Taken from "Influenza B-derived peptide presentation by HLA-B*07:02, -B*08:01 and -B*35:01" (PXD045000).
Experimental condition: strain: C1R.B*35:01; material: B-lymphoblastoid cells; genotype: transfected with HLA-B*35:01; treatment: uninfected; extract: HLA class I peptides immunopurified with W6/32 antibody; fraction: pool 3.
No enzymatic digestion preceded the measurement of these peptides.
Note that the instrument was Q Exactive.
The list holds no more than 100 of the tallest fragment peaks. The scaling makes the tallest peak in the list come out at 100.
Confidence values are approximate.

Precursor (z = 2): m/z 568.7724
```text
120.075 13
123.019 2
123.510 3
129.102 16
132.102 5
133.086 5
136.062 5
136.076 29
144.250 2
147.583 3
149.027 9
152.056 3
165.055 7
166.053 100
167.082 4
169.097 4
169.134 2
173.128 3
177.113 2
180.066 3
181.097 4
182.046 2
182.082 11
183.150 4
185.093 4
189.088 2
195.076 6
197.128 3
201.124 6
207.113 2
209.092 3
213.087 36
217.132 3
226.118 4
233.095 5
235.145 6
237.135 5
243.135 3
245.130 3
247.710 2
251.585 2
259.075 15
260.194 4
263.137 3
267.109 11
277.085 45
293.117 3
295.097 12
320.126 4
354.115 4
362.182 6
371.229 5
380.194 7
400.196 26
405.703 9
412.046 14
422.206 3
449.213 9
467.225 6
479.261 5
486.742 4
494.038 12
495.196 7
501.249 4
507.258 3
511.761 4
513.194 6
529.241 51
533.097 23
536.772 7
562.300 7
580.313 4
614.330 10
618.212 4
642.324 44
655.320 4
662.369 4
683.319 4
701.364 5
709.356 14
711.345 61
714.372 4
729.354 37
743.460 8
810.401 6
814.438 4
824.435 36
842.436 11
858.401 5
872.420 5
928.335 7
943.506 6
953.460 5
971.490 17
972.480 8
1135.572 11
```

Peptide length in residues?
The peptide has 9 residues.

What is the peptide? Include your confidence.
YVHELSLEM[+15.9949] (secure, 99%)

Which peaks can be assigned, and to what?
Imm-Y = 136.076 | y1 = 166.053 | LS-28 internal = 173.128 | LS internal = 201.124 | a2 = 235.145 | VH internal = 237.135 | EL internal = 243.135 | b2-18 = 245.130 | b2 = 263.137 | HE internal = 267.109 | y2-18 = 277.085 | y2 = 295.097 | HEL-18 internal = 362.182 | HEL internal = 380.194 | b3 = 400.196 | HELS internal = 467.225 | VHEL internal = 479.261 | a4 = 501.249 | b4 = 529.241 | precursor-64^2 = 536.772 | a5 = 614.330 | b5 = 642.324 | a6 = 701.364 | b6-18 = 711.345 | b6 = 729.354 | y7-64 = 810.401 | b7-18 = 824.435 | b7 = 842.436 | b8-18 = 953.460 | b8 = 971.490

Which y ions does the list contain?
y1 and y2.